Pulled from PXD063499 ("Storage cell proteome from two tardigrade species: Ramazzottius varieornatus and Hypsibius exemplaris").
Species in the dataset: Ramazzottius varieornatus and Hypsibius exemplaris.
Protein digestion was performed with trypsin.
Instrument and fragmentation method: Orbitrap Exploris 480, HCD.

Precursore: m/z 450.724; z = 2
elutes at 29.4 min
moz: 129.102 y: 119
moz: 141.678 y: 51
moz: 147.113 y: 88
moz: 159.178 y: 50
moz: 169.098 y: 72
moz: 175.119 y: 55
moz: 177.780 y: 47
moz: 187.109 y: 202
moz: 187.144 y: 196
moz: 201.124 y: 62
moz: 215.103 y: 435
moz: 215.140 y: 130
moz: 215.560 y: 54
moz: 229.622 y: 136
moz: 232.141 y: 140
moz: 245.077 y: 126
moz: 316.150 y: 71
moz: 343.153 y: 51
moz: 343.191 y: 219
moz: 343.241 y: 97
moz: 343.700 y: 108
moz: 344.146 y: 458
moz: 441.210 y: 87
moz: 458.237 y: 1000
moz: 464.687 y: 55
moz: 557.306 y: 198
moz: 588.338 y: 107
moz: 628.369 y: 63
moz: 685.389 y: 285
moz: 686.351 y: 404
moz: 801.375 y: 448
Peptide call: VDEVPEGR
Conf.: near certain, 99%
Elemental formula: C37H61N11O15
Theoretical neutral mass: 899.4349 Da
Intensity explained: 67%
Backbone bonds with an ion: 6 of 7
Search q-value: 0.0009
Source protein: General stress protein 69 (BV898_03923, A0A1W0X3S5)
Observed mass: 899.433 Da
Stretches of unproven order: P5-E6
Peak identities: 175.12 is y1; 187.11 is a2; 215.10 is b2; 229.62 is y4^2+; 232.14 is y2; 245.08 is internal-DE; 316.15 is a3; 344.15 is b3; 441.21 is y4-NH3; 458.24 is y4; 557.31 is y5; 686.35 is y6; 801.38 is y7